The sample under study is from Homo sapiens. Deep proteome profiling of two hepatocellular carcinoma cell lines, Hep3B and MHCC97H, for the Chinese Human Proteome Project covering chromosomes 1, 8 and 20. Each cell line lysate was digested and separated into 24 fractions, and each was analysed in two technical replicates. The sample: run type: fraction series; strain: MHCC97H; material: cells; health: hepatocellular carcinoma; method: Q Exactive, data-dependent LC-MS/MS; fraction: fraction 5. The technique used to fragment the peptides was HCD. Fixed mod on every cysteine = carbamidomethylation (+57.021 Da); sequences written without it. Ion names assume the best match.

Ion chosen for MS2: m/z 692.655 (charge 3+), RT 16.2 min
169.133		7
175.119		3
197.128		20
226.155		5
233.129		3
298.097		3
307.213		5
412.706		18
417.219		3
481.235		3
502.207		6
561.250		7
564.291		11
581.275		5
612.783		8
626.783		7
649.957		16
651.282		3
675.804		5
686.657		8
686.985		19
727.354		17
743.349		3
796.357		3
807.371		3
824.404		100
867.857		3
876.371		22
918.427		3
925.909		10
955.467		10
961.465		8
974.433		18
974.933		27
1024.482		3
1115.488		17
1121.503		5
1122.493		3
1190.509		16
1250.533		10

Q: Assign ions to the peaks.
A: 169.133 -> PV-CO internal | 175.119 -> y1 | 197.128 -> PV internal | 226.155 -> b2 | 298.097 -> CH internal | 307.213 -> b3-H2O | 412.706 -> y6++ | 417.219 -> y3 | 481.235 -> y7++ | 502.207 -> VCNQ internal | 561.250 -> y8++ | 564.291 -> y4 | 626.783 -> b10++ | 649.957 -> y15+++ | 686.657 -> precursor-H2O+++ | 686.985 -> precursor-NH3+++ | 727.354 -> b6 | 796.357 -> y12++ | 807.371 -> y6-NH3 | 824.404 -> y6 | 867.857 -> y13-NH3++ | 876.371 -> y13++ | 925.909 -> y14++ | 955.467 -> b8 | 961.465 -> y7 | 974.433 -> y15++ | 974.933 -> y15++ isotope | 1115.488 -> b9 | 1121.503 -> y8 | 1250.533 -> y9

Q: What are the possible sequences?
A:
1) KPVCNQVECHPYFNQR, 0.99